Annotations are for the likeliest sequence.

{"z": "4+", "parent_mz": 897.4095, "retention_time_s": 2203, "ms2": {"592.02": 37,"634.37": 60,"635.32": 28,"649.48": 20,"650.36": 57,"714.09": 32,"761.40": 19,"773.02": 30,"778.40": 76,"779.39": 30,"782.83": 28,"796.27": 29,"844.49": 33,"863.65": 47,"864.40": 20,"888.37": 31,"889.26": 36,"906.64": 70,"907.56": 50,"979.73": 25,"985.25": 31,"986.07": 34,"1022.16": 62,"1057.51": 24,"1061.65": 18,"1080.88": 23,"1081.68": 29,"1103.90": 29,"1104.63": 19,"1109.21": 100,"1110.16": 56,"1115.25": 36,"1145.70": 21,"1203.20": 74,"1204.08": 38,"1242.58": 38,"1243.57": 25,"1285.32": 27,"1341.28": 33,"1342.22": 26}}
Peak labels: 650.36 = y5+ | 778.40 = y6+ | 906.64 = y7+ | 592.02 = y9++ | 649.48 = y10++ | 714.09 = y11++ | 863.65 = y14++ | 1022.16 = y17++ | 1109.21 = y18++ | 985.25 = y25+++ | 1103.90 = y28+++ | 634.37 = b5+ | 1057.51 = b9+ | 1242.58 = b11+ | 773.02 = b13++ | 1080.88 = b19++ | 1145.70 = b20++ | 1203.20 = b21++ | 1341.28 = b23++ | 761.40 = y6-NH3+ | 635.32 = b5+ M+1 | 779.39 = y6+ M+1 | 907.56 = y7+ M+1 | 1243.57 = b11+ M+1
Match: YNEARPPNN[+0.9840]GQKC[+71.0371]TESPSDEDYIKQFQEAR (confidence 60%); alternatively YN[+0.9840]EARPPNNGQKC[+71.0371]TESPSDEDYIKQFQEAR (confidence 10%); alternatively YNEARPPN[+0.9840]NGQKC[+71.0371]TESPSDEDYIKQFQEAR (confidence 10%)
Same sequence; the site is what is uncertain.
Precursor neutral mass: 3585.609 Da

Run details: Taxon: Mus musculus. Sample conditions: material: purified recombinant protein (ISM1-His); genotype: recombinant His-tagged Ism1; method: LC-MS, 6220 time-of-flight. Protease for the digest: trypsin. Precursors were fragmented using CID. MS2 resolution: low (0.5 m/z tolerance).